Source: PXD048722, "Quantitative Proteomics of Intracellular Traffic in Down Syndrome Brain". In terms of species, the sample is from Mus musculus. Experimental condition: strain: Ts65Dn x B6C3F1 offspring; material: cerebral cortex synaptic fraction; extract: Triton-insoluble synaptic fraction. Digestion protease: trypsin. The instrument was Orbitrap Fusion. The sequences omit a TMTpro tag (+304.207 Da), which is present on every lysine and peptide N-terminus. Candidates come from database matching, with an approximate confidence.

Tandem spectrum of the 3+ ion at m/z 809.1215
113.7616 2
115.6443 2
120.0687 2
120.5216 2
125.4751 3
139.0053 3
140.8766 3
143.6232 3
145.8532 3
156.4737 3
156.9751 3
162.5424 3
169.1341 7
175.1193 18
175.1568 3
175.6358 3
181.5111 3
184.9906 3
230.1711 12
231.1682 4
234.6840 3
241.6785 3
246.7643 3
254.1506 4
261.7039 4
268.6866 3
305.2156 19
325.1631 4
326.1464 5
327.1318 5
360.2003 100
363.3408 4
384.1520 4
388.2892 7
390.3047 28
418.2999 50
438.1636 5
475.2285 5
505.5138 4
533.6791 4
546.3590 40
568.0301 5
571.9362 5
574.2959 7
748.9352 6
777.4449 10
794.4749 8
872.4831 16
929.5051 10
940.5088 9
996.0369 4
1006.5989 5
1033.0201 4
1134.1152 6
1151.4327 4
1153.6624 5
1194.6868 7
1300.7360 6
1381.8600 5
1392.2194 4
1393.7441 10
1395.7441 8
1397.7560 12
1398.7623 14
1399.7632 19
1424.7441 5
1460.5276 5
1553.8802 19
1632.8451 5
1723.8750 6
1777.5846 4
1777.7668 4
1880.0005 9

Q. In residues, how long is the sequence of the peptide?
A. Number of residues: 16.

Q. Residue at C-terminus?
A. R (arginine).

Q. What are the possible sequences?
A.
1. IQPNDGPVFFKVDGQR | secure, 99%

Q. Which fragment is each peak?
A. 175.1193: y1 +R; 360.2003: y3 +GQ; 475.2285: y4 +D; 574.2959: y5 +V; 1006.5989: y6 +K; 1153.6624: y7 +F; 1300.7360: y8 +F; 748.9352: y10^2+ +PV; 1553.8802: y11 +G; 777.4449: y11^2+; 1880.0005: y14 +PND; 940.5088: y14^2+; 418.2999: b1 +I; 546.3590: b2 +Q; 872.4831: b5 +PND; 929.5051: b6 +G; 390.3047: a1; 254.1506: GPV internal; 327.1318: PND internal; 384.1520: PNDG internal; 794.4749: FKVD internal; 305.2156: tag ion

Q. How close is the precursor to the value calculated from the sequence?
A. Error in ppm: +0.7 (calculated m/z 809.1210).

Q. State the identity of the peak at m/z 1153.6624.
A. At m/z 1153.6624: y7, corresponding to the last 7 residues (FKVDGQR), charge 1+.

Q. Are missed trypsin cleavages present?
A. Missed after K11; count 1.